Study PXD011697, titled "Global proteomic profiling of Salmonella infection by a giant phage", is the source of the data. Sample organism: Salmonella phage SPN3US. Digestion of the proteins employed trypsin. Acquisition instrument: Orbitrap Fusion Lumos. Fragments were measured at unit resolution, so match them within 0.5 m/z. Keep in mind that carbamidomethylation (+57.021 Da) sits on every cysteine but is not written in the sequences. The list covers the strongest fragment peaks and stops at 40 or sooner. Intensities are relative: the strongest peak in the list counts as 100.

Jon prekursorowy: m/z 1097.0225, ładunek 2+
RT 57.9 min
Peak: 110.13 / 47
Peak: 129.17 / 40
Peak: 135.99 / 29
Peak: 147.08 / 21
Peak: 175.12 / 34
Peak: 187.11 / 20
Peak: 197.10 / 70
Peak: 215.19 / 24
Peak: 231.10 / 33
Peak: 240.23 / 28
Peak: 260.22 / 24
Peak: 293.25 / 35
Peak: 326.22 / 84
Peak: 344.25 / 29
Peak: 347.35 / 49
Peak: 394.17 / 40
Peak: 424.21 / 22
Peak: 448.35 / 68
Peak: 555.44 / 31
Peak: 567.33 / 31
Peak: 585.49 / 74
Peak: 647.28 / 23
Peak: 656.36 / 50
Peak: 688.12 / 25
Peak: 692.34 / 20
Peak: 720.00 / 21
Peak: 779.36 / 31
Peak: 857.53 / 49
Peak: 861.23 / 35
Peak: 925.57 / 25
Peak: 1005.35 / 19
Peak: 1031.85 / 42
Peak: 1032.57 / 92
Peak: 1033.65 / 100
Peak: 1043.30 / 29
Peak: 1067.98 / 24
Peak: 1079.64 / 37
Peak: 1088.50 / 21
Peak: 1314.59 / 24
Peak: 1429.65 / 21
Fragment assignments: y1+ at 147.08; y2+ at 260.22; y3+ at 347.35; y4+ at 448.35; y5+ at 585.49; y6+ at 656.36; y9+ at 1031.85; y12+ at 1314.59; y13+ at 1429.65; y14++ at 779.36; y16++ at 925.57; b2+ at 215.19; b3+ at 344.25; b12++ at 720.00; y1-H2O+ at 129.17; b2-H2O+ at 197.10; b3-H2O+ at 326.22; a2+ at 187.11; imm. H at 110.13; imm. Y at 135.99
Peptide: ITEYEKDEN[Ammonia-loss]GEFVAHTSLK, probability 70%